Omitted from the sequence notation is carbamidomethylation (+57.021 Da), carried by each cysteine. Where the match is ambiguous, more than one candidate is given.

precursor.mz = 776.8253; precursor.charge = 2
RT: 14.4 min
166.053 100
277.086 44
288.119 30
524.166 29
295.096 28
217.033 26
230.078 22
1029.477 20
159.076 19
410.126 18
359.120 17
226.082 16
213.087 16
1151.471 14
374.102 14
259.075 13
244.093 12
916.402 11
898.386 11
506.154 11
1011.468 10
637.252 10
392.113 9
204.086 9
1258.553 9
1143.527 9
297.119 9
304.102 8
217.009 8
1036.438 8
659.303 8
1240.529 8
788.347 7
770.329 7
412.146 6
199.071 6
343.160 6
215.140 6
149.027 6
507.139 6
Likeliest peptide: ENADKTEQINDEM[Oxidation] (confidence 0.99)
Bond coverage: 8 of 12 | Organism: Bos taurus | Neutral mass: 1551.636 Da | Order taken from the database: E1-N2, A3-T6
Fragment ions:
166.053 100 "y1+"
277.086 44 "y2-H2O+"
288.119 30 "?"
524.166 29 "y4+"
295.096 28 "y2+"
217.033 26 "?"
230.078 22 "internal-ND"
1029.477 20 "b9+"
159.076 19 "?"
410.126 18 "y3+"
359.120 17 "internal-NDE"
226.082 16 "b2-H2O+"
213.087 16 "?"
1151.471 14 "?"
374.102 14 "?"
259.075 13 "?"
244.093 12 "b2+"
916.402 11 "b8+"
898.386 11 "b8-H2O+"
506.154 11 "y4-H2O+"
1011.468 10 "b9-H2O+"
637.252 10 "y5+"
392.113 9 "y3-H2O+"
204.086 9 "?"
1258.553 9 "b11+"
1143.527 9 "b10+"
297.119 9 "b3-H2O+"
304.102 8 "?"
217.009 8 "?"
1036.438 8 "?"
659.303 8 "b6+"
1240.529 8 "?"
788.347 7 "b7+"
770.329 7 "b7-H2O+"
412.146 6 "b4-H2O+"
199.071 6 "?"
343.160 6 "internal-IND"
215.140 6 "?"
149.027 6 "?"
507.139 6 "y4-NH3+"

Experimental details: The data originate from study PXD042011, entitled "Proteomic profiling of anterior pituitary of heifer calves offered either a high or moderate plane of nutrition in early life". Origin (species): Bos taurus. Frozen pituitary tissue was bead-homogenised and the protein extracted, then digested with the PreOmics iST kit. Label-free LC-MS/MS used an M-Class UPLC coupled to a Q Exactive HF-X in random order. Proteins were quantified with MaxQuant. Sample conditions: material: anterior pituitary; time: 21 weeks of age. Protein digestion was performed with trypsin. For these spectra the fragmentation method was HCD.